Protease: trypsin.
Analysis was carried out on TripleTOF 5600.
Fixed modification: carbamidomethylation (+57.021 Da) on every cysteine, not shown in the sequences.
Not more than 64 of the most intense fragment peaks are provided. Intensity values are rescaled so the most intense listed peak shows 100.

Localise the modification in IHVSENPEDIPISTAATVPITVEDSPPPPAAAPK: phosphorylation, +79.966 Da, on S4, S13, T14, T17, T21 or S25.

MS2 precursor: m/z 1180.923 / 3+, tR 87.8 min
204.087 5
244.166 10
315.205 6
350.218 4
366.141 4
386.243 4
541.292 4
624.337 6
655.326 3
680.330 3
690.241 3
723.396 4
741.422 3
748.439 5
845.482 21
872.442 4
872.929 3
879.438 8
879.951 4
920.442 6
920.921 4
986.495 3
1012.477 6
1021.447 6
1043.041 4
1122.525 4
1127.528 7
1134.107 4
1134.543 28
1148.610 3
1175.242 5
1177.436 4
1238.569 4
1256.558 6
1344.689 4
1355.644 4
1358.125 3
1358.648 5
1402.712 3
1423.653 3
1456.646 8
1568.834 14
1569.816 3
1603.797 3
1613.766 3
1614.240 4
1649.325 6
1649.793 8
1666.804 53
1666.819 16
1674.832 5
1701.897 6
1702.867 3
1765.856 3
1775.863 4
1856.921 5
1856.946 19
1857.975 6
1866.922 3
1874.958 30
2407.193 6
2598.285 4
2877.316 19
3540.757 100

Supporting ion data: y10 at 1012.477, y11 at 1127.528 and y12 at 1256.558. Fit: S25, not T21. When tested against y14 at 1456.646, y16 at 1666.804 and b18 at 1874.958, the placement at S25 holds and the placement at T17 does not. It is S25, and not T14, that fits y14 at 1456.646, y16 at 1666.804 and b18 at 1874.958. The modification resides on S25; written in full, IHVSENPEDIPISTAATVPITVEDS(+79.97)PPPPAAAPK.

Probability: 99%
Labelled peaks: {"y2": 244.166, "y3": 315.205, "b3": 350.218, "y4": 386.243, "int PITVED": 655.326, "b6": 680.330, "y8": 748.439, "y9": 845.482, "b17-H2O²⁺": 879.438, "b19²⁺": 986.495, "y10": 1012.477, "b9": 1021.447, "b20²⁺": 1043.041, "y11": 1127.528, "b22-H2O²⁺": 1134.107, "b10": 1134.543, "precursor-NH3³⁺": 1175.242, "y12-H2O": 1238.569, "y12": 1256.558, "b12": 1344.689, "y13": 1355.644, "y14": 1456.646, "y16-H3PO4": 1568.834, "b15": 1603.797, "b31²⁺": 1613.766, "b32²⁺": 1649.325, "y16-NH3": 1649.793, "y16": 1666.804, "b16": 1674.832, "y17": 1765.856, "b17": 1775.863, "b18-H2O": 1856.946, "y18": 1866.922, "b18": 1874.958, "y24": 2407.193, "b25-H3PO4": 2598.285, "precursor": 3540.757}